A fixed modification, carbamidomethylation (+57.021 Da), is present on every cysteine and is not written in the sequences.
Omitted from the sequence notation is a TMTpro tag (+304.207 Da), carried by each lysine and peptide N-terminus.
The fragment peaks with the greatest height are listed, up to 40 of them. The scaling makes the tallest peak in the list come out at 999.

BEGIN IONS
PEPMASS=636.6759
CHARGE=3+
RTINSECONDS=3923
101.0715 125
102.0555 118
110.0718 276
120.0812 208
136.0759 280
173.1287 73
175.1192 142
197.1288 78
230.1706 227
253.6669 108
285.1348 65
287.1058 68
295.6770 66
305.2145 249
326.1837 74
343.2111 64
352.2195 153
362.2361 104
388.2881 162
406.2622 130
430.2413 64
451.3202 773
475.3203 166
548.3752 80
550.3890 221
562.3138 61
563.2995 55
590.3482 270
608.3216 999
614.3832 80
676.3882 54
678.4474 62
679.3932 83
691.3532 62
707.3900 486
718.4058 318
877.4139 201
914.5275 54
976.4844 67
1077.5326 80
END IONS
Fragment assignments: 175.1192 y1 +R, 343.2111 y3 +PA, 430.2413 y4 +S, 691.3532 y6 +NF, 877.4139 y8 +GE, 976.4844 y9 +V, 1077.5326 y10 +T, 362.2361 b1 +G, 475.3203 b2 +I, 590.3482 b3 +D, 718.4058 b4 +Q, 326.1837 y3-NH3, 914.5275 b6-H2O, 101.0715 Imm-Q, 102.0555 Imm-E, 120.0812 Imm-F, 305.2145 tag ion
Proposed sequence: GIDQITVGENFSPAR - very high, 99%
Molecular formula: C77[13C]7H135N21[15N]2O27
Monoisotopic mass: 1907.0073 Da
Explained intensity: 34%
Bond coverage: 11 of 14
Observed mass: 1907.006 Da
Residues whose order the peaks leave open: G8-E9, N10-F11, P13-A14

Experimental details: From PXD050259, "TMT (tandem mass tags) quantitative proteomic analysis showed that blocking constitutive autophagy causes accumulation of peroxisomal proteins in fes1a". Taxon: Arabidopsis thaliana. Conditions of this sample: material: seedlings; medium: MS solid medium. Peptides were generated by digestion with trypsin. The instrument in this experiment was Q Exactive HF; ions were fragmented by HCD.